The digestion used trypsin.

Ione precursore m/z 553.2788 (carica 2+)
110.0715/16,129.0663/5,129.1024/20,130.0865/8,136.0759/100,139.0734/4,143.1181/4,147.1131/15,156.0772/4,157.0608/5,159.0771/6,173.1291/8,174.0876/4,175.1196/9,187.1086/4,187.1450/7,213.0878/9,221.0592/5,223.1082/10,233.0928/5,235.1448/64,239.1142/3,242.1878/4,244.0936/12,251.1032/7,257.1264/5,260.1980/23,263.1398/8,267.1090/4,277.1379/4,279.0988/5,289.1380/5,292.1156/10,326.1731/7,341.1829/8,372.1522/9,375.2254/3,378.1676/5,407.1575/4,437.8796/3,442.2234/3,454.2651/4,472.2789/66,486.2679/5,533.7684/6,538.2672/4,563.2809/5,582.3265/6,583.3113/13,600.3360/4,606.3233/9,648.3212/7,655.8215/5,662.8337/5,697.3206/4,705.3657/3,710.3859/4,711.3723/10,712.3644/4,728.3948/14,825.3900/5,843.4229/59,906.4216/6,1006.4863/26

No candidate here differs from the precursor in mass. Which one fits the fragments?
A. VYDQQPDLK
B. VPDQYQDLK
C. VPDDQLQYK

Answer: A
Counting the matched b and y ions gives 10 for A, 4 for B and 2 for C.

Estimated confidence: confident
Ion assignments:
136.0759: Imm-Y
472.2789: y4
235.1448: a2
843.4229: y7
1006.4863: y8
260.1980: y2
129.1024: y1-H2O
147.1131: y1
728.3948: y6
583.3113: y5-NH3
244.0936: internal DQ
711.3723: y6-NH3
213.0878: internal PD
372.1522: internal DQQ
263.1398: b2
130.0865: y1-NH3
251.1032: internal YD-CO
326.1731: internal PDL
582.3265: y5-H2O
378.1676: b3
257.1264: internal QQ
279.0988: internal YD
710.3859: y6-H2O
407.1575: internal YDQ
454.2651: y4-H2O
600.3360: y5
242.1878: y2-H2O
375.2254: y3